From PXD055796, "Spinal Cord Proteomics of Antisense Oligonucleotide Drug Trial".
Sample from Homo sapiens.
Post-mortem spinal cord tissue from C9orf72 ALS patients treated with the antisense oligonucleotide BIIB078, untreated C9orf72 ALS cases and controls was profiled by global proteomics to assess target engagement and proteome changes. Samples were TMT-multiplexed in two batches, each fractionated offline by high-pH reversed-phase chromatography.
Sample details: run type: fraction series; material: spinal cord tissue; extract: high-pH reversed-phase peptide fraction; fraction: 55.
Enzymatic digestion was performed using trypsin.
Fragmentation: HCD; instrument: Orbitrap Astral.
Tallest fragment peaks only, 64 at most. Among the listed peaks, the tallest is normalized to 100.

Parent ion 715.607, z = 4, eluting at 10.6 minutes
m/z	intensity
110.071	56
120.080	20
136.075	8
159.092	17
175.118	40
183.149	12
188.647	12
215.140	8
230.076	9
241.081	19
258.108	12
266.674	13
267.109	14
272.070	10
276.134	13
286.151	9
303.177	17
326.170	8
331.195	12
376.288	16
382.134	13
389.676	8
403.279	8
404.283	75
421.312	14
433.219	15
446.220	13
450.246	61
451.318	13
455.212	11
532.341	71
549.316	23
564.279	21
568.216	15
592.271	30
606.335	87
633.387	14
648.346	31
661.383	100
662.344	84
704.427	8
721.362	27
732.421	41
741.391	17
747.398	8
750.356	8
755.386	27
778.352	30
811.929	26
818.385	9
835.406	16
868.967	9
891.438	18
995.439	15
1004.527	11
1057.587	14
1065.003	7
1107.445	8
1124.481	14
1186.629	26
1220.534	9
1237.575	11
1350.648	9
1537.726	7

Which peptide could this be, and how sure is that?
(tmtpro)-VQEAPIDEHWIIEC(cam)NDGVFQR - 0.99

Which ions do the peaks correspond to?
110.071 is H immonium; 120.080 is F immonium; 159.092 is W immonium; 175.118 is y(1); 230.076 is int(ND); 258.108 is int(QE); 267.109 is int(EH); 276.134 is int(FQ); 286.151 is y(2)-NH3; 303.177 is y(2); 326.170 is int(PID); 376.288 is a(1); 382.134 is int(DEH); 404.283 is b(1); 433.219 is y(3)-NH3; 450.246 is y(3); 455.212 is int(PIDE); 532.341 is b(2); 549.316 is y(4); 568.216 is int(DEHW); 592.271 is int(PIDEH); 606.335 is y(5); 633.387 is a(3); 661.383 is b(3); 662.344 is b(9)^2+; 704.427 is a(4); 721.362 is y(6); 732.421 is b(4); 755.386 is b(10)^2+; 778.352 is int(PIDEHW); 811.929 is b(11)^2+; 818.385 is y(7)-NH3; 835.406 is y(7); 995.439 is y(8); 1057.587 is b(7); 1107.445 is y(9)-NH3; 1124.481 is y(9); 1186.629 is b(8); 1220.534 is y(10)-NH3; 1237.575 is y(10); 1350.648 is y(11)

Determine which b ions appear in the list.
b1, b2, b3, b4, b7, b8, b9, b10 and b11.

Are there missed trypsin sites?
The peptide contains none.

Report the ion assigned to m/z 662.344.
The annotation at m/z 662.344 is b(9)^2+, which stands for the first 9 residues (VQEAPIDEH), charge 2+.

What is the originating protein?
Guanidinoacetate N-methyltransferase (GAMT, Q14353), residues 78 to 98.